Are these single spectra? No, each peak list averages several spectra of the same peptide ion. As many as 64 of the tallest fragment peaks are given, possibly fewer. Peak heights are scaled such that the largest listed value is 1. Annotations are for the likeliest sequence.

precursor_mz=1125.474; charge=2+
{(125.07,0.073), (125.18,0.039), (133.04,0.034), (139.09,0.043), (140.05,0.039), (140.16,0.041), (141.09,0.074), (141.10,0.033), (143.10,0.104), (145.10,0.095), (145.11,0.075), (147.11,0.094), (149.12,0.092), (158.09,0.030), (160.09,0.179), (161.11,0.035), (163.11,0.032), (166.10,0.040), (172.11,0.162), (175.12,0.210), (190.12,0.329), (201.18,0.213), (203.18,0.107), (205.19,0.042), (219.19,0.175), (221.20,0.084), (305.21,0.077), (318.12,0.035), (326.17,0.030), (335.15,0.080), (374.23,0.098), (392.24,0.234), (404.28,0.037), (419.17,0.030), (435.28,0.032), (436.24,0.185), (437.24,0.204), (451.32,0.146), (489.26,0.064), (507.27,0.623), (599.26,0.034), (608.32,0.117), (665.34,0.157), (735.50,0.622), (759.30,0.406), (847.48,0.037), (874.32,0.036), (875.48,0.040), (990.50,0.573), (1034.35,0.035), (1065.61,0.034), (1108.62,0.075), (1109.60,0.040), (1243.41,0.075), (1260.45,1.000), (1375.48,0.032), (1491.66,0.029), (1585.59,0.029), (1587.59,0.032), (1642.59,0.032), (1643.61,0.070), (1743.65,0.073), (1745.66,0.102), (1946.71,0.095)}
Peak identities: 1260.45 y9 | 507.27 b2 | 990.50 b7 | 759.30 y5 | 392.24 b1 | 175.12 y1 | 665.34 b4 | 608.32 b3 | 335.15 y2 | 305.21 whole tag | 1243.41 y9-NH3 | 1743.65 y14 | 489.26 b2-H2O | 875.48 b6 | 847.48 a6 | 874.32 y6 | 318.12 y2-NH3 | 1034.35 y7 | 599.26 y4 | 133.04 imm C(cam) | 1375.48 y10 | 419.17 y3-NH3 | 158.09 y1-NH3 | 326.17 int(PLD) | 1491.66 b11 | 1585.59 y12
Match: [+304.2054]-SDTGPLDPEC[+57.0215]DC[+57.0215]YTC[+57.0215]R
Estimated confidence: 0.99
Calculated monoisotopic mass: 2248.9342 Da
Bonds covered: 12 of 15
From protein: Queuine tRNA-ribosyltransferase (tgt, P0A847)
Position in protein: 293-308

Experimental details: The sample derives from Escherichia coli. The fragments were produced by HCD.